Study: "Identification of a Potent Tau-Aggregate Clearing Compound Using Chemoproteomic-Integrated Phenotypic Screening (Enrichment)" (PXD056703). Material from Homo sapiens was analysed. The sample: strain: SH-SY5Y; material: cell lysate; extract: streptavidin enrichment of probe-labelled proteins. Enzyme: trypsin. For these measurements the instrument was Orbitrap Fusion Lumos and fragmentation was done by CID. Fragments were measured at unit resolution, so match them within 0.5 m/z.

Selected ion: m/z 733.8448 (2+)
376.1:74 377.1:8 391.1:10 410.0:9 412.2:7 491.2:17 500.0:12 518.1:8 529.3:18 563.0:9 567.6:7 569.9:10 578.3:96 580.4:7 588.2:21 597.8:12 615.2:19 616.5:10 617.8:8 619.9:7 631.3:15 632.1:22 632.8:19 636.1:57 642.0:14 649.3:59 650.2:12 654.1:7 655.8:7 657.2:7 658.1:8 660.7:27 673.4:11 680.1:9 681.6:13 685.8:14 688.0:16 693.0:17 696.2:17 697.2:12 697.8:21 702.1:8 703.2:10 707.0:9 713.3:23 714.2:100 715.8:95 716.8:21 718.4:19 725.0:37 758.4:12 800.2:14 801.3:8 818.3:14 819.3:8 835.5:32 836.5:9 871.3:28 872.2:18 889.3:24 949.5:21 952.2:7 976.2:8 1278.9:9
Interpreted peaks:
y1: 376.1
y1 iso1: 377.1
y2: 491.2
b5: 518.1
y3: 578.3
b6-NH3: 615.2
y4-H2O: 631.3
b6: 632.1
y10++: 632.8
y4: 649.3
y4 iso1: 650.2
b7-H2O: 713.3
b7-NH3: 714.2
y5-H2O: 718.4
p-H2O++: 725.0
b8-H2O: 800.2
b8: 818.3
b8 iso1: 819.3
y6: 835.5
y6 iso1: 836.5
b9-H2O: 871.3
b9-H2O iso1: 872.2
b9: 889.3
y7: 949.5
b10: 976.2
Potential peptides:
- SDADENVSASDK(+229.16) (prob. 0.99)
Mods: a TMT 6/10/11-plex tag on K12; Elemental formula: C55[13C]4H96N15[15N]O27; Theoretical neutral mass: 1465.6735 Da; Explained intensity: 55%; Backbone bonds with an ion: 7 of 11; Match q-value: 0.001; Source protein: DNA repair protein RAD50 (RAD50, Q92878); Residues: 1167-1178; Observed mass: 1465.675 Da; Stretches of unproven order: S1-D2, A3-E5, V7-S8